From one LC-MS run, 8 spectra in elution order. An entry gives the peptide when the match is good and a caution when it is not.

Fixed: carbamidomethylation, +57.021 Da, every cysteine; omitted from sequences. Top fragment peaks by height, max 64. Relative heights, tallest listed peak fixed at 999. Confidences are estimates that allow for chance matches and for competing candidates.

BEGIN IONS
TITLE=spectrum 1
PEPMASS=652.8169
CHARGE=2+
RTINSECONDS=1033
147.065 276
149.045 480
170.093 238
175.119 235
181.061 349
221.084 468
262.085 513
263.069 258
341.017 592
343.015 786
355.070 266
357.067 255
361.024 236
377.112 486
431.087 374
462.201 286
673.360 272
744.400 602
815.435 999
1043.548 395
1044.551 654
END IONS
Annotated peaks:
- y8, 815.435
- y7, 744.400
- b2, 262.085
- b3, 377.112
- y10, 1043.548
- y6, 673.360
- y1, 175.119
Peptide: NM(ox)DIAAQAAEVR
Conf.: 99%
Elemental formula: C52H89N17O20S
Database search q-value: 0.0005

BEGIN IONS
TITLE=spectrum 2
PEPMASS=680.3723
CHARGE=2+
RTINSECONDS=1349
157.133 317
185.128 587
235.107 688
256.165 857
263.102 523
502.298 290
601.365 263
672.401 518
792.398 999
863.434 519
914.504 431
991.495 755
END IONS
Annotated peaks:
- y8, 792.398
- b3, 256.165
- y11, 991.495
- internal FS, 235.107
- b2, 185.128
- y9, 863.434
- a2, 157.133
Peptide: IAAIGAAPAGFSASR
Conf.: 90%
Elemental formula: C60H98N18O18
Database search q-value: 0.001

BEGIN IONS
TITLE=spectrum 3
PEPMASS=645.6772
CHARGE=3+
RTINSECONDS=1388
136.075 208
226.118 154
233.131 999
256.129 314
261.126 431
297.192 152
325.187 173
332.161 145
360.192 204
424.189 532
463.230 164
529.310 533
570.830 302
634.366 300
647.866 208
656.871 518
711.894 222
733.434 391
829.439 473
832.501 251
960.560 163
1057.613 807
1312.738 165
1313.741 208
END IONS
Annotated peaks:
- a2, 233.131
- y10, 1057.613
- y10 2+, 529.310
- b3, 424.189
- y13 2+, 656.871
- y16-NH3 2+, 829.439
- b2, 261.126
- y6, 733.434
- internal PGT, 256.129
- y11-H2O 2+, 570.830
- y5, 634.366
- y7, 832.501
- y14-H2O 2+, 711.894
- y13-H2O 2+, 647.866
- y13 13C, 1313.741
- imm(Y), 136.075
- b3-CH4SO, 360.192
- internal PGAV, 325.187
- y13, 1312.738
- y9, 960.560
- internal QP, 226.118
Peptide: M(ox)IYAQPGTPGAVVSFKPR
Conf.: 90%
Elemental formula: C88H139N23O24S
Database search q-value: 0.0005

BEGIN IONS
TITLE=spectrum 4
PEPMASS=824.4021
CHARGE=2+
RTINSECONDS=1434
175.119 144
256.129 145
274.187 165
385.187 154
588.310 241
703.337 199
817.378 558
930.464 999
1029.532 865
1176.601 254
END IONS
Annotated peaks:
- y8, 930.464
- y9, 1029.532
- y7, 817.378
- y10, 1176.601
- y5, 588.310
- y6, 703.337
- y2, 274.187
- internal TGP, 256.129
- y1, 175.119
Peptide: DTGPTFVINDQGEVR
Conf.: 99%
Elemental formula: C70H110N20O26
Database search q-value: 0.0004

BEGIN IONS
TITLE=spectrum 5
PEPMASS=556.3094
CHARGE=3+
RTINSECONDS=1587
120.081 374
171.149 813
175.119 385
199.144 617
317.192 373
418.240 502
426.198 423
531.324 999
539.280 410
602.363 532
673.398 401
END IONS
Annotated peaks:
- y5, 531.324
- a2, 171.149
- b2, 199.144
- y6, 602.363
- y4, 418.240
- internal PAEQ, 426.198
- internal PAEQL, 539.280
- y7, 673.398
- y1, 175.119
- y3, 317.192
Peptide: VVPAEQLQEAALTAAR
Conf.: 80%
Close rivals: VVPAEQLQEAALATAR (5%)
The fragments do not clearly separate these candidates.

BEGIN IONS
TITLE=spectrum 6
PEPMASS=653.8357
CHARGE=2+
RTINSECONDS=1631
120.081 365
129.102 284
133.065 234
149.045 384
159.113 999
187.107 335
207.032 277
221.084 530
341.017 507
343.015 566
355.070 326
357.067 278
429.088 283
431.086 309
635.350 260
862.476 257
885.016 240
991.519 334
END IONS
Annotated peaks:
- a2, 159.113
- imm(F), 120.081
- b2, 187.107
- y8, 991.519
- y5, 635.350
- y7, 862.476
Peptide: SVEENLELFAR
Conf.: 90%
Elemental formula: C57H91N15O20
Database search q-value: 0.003

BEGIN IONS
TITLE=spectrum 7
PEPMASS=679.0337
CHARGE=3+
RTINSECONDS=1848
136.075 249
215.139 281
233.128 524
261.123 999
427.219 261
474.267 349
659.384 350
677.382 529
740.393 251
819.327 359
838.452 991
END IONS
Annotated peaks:
- b2, 261.123
- y15 2+, 838.452
- a2, 233.128
- y6, 659.384
- y4, 474.267
- internal PVTE, 427.219
- y13 2+, 740.393
- imm(Y), 136.075
Peptide: PYVPVTELSQYVGKELGR
Conf.: 90%
Elemental formula: C93H147N23O28
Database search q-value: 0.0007

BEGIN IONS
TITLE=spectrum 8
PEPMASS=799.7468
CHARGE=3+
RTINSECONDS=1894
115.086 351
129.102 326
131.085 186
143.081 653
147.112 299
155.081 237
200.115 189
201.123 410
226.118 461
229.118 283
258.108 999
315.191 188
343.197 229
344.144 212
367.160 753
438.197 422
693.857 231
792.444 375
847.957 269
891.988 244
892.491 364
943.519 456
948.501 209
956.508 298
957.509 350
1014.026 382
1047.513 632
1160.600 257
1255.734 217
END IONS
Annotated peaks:
- b3, 258.108
- b2, 143.081
- y9, 943.519
- internal DL-CO, 201.123
- y19 2+, 1014.026
- y15 2+, 792.444
- y17 2+ 13C, 892.491
- a2, 115.086
- y1-H2O, 129.102
- y1, 147.112
- y18 2+, 956.508
- internal DL, 229.118
- y16-NH3 2+, 847.957
- y17 2+, 891.988
- y12, 1255.734
- internal DLD, 344.144
Peptide: AADLDEAQAQEALKAAENALNLK
Conf.: 90%
Elemental formula: C101H169N29O38
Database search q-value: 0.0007

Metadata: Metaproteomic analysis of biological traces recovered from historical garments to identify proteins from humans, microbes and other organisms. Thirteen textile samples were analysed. Sample details: material: biological traces on historical clothing; extract: SDS-PAGE single band, trypsin digest. Protease used: trypsin. The mass spectrometer was Orbitrap Astral.